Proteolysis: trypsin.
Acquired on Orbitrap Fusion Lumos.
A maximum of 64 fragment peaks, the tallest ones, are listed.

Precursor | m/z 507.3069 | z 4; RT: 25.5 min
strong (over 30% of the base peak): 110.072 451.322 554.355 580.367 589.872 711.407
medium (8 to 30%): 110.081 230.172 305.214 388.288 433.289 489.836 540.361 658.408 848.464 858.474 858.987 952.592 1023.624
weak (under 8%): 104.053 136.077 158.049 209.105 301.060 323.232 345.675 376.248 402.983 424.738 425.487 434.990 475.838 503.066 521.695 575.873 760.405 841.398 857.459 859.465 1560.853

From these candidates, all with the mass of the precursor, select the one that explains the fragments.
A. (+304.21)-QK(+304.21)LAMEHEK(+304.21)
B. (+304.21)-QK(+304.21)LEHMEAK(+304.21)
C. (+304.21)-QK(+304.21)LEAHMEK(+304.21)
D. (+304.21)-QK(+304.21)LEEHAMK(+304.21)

C fits best. Matched b and y fragment ions: 4 for A, 4 for B, 10 for C and 4 for D.

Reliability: confident, 99%
Peak identities: {"imm. M": 104.05, "imm. H": 110.07, "AH internal": 209.11, "whole tag": 305.21, "y4^2+": 424.74, "b2^2+": 433.29, "y1": 451.32, "b3^2+": 489.84, "b4^2+": 554.36, "y2": 580.37, "b5^2+": 589.87, "b6^2+": 658.41, "y3": 711.41, "y4": 848.46}